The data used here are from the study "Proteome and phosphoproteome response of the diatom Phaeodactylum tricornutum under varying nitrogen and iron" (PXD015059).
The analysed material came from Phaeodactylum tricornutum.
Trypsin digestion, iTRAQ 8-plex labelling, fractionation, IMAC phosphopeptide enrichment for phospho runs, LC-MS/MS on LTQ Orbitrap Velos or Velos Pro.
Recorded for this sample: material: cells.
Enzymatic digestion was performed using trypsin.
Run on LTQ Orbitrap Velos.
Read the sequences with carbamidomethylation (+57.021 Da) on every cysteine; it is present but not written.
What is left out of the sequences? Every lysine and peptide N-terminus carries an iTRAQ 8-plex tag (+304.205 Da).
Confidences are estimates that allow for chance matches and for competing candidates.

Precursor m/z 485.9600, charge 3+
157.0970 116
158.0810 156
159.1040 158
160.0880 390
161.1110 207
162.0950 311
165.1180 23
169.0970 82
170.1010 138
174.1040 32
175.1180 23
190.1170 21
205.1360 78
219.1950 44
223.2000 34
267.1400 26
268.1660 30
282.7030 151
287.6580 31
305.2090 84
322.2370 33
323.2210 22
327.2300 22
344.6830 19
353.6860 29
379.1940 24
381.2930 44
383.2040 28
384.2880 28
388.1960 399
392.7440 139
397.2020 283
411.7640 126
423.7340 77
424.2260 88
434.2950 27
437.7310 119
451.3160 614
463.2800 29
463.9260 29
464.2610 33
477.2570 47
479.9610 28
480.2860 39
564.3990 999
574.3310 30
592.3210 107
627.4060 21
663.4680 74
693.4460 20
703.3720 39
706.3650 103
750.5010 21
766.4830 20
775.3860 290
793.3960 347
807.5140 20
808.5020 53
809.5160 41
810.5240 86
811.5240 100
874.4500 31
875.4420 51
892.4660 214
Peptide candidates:
#1 GTENSVIK - very strong, 99%
Modifications: only the fixed ones
Chemical formula: C49[13C]14H110N16[15N]2O20
Calculated mass: 1454.8554 Da
Mass error: +1.9 ppm
Share of listed intensity explained: 44%
Bond coverage: 6 of 7
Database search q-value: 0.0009
Protein: S1 motif domain-containing protein (PTTT1_LOCUS52902, A0A8J9X8M4)
Location: 231-238
Organism: Phaeodactylum tricornutum
Observed mass: 1454.858 Da
Residues whose order the peaks leave open: G1-T2
Fragment ions:
m/z 564.3990: y2
m/z 451.3160: y1
m/z 793.3960: b5
m/z 775.3860: b5-H2O
m/z 892.4660: b6
m/z 282.7030: y2^2
m/z 592.3210: b3
m/z 706.3650: b4
m/z 305.2090: whole tag
m/z 663.4680: y3
m/z 875.4420: b6-NH3
m/z 480.2860: prec-NH3^3
m/z 874.4500: b6-H2O
m/z 463.2800: b2
m/z 750.5010: y4